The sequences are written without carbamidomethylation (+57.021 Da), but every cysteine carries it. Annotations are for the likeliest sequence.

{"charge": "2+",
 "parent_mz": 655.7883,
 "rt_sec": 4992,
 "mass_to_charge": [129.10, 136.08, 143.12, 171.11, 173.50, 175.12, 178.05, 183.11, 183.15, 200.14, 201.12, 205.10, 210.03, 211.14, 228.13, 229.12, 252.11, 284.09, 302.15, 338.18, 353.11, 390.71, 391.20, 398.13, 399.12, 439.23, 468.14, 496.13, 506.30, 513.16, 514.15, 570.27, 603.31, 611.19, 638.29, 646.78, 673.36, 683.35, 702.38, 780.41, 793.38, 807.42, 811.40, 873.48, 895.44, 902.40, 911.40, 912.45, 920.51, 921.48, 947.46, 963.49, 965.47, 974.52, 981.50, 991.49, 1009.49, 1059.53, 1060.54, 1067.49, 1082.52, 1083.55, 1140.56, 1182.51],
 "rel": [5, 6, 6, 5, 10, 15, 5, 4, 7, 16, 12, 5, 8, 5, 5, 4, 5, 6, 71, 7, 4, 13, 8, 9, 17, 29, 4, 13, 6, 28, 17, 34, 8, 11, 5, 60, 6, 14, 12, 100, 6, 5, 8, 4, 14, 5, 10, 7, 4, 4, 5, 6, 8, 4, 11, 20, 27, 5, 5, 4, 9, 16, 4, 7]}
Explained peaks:
mz,ion
175.12,y1
338.18,y2
439.23,y3
570.27,y4
683.35,y5
780.41,y6
390.71,y6^2+
895.44,y7
1067.49,y9
1182.51,y10
284.09,b3-17
398.13,b4-18
399.12,b4-17
513.16,b5-18
514.15,b5-17
611.19,b6-17
646.78,prec-18^2+
183.15,int(PL-28)
211.14,int(PL)
136.08,immonium Y
Likeliest peptide: QN[+0.9840]GDDPLMTYR
Posterior probability: 99%
Not ruled out: n/a
Modified residues: deamidation on N2 | Theoretical neutral mass: 1309.5609 Da | Backbone bonds with an ion: 9 of 10 | Protein: Prelamin-A/C (Lmna, P48678) | Organism: Mus musculus | Neutral mass: 1309.562 Da

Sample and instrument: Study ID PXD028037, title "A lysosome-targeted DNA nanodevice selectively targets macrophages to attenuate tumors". In terms of species, the sample is from Mus musculus. Proteolytic enzyme: trypsin. Fragmentation: HCD; instrument: Orbitrap Fusion Lumos.